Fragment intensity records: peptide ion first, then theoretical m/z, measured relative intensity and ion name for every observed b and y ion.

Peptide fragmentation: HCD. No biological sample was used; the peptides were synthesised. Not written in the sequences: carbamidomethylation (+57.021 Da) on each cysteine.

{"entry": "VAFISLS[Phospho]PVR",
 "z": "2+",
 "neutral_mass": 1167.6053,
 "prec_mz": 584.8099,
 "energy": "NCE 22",
 "peak_list": [[171.113,23,"b2"],[175.119,4,"y1"],[318.181,47,"b3"],[369.681,2,"y6++"],[371.240,11,"y3"],[426.223,6,"y7++"],[431.265,21,"b4"],[499.757,66,"y8++"],[518.297,6,"b5"],[535.276,14,"y9++"],[538.238,17,"y4"],[631.381,3,"b6"],[651.323,18,"y5"],[738.355,100,"y6"],[851.439,41,"y7"],[994.501,1,"b9"],[998.507,34,"y8"],[1069.544,8,"y9"]]}

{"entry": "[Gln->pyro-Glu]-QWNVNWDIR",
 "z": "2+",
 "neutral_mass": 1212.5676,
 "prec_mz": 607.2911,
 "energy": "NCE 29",
 "peak_list": [[175.119,18,"y1"],[288.203,55,"y2"],[298.119,22,"b2"],[403.230,27,"y3"],[412.162,73,"b3"],[511.230,13,"b4"],[589.309,26,"y4"],[703.352,100,"y5"],[802.421,16,"y6"]]}

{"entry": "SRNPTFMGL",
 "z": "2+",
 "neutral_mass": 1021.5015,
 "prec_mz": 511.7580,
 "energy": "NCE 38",
 "peak_list": [[132.102,93,"y1"],[189.123,100,"y2"],[244.140,18,"b2"],[358.183,45,"b3"],[556.284,41,"b5"],[703.352,98,"b6"],[834.393,37,"b7"],[891.414,44,"b8"]]}

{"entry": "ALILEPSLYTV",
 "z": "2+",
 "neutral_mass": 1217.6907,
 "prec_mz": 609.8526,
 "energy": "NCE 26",
 "peak_list": [[118.086,24,"y1"],[185.128,43,"b2"],[219.134,100,"y2"],[298.213,67,"b3"],[382.197,8,"y3"],[411.297,16,"b4"],[540.339,32,"b5"],[679.366,96,"y6"],[808.409,16,"y7"],[837.508,34,"b8"],[1000.571,33,"b9"]]}

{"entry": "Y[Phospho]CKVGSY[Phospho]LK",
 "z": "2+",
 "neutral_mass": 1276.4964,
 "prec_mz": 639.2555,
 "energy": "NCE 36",
 "peak_list": [[147.113,35,"y1"],[260.197,16,"y2"],[404.068,31,"b2"],[503.227,10,"y3"],[517.741,16,"y8++"],[532.163,14,"b3"],[590.259,17,"y4"],[631.231,16,"b4"],[647.280,100,"y5"],[688.252,6,"b5"],[746.348,60,"y6"],[775.284,4,"b6"],[874.443,29,"y7"]]}

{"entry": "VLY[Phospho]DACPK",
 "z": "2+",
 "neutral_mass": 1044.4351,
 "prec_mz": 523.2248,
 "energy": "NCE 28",
 "peak_list": [[147.113,1,"y1"],[213.160,16,"b2"],[244.166,21,"y2"],[404.196,7,"y3"],[456.189,4,"b3"],[473.691,60,"y7++"],[475.233,14,"y4"],[571.216,2,"b4"],[590.260,16,"y5"],[833.290,100,"y6"],[946.374,30,"y7"]]}

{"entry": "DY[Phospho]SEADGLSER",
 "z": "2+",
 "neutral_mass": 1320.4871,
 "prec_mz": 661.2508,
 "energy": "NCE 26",
 "peak_list": [[175.119,11,"y1"],[304.162,9,"y2"],[359.064,100,"b2"],[391.194,49,"y3"],[446.096,28,"b3"],[504.278,8,"y4"],[561.299,56,"y5"],[575.138,20,"b4"],[646.176,13,"b5"],[676.326,74,"y6"],[747.363,81,"y7"],[761.203,9,"b6"],[818.224,3,"b7"],[876.406,34,"y8"],[931.308,6,"b8"],[963.438,91,"y9"]]}

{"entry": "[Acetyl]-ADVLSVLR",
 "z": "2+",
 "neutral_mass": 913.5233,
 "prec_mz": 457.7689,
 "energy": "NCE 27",
 "peak_list": [[175.119,7,"y1"],[229.082,15,"b2"],[288.203,5,"y2"],[328.150,53,"b3"],[343.732,4,"y6++"],[387.271,9,"y3"],[401.245,3,"y7++"],[441.234,11,"b4"],[474.303,77,"y4"],[587.388,100,"y5"],[686.456,7,"y6"],[801.483,10,"y7"]]}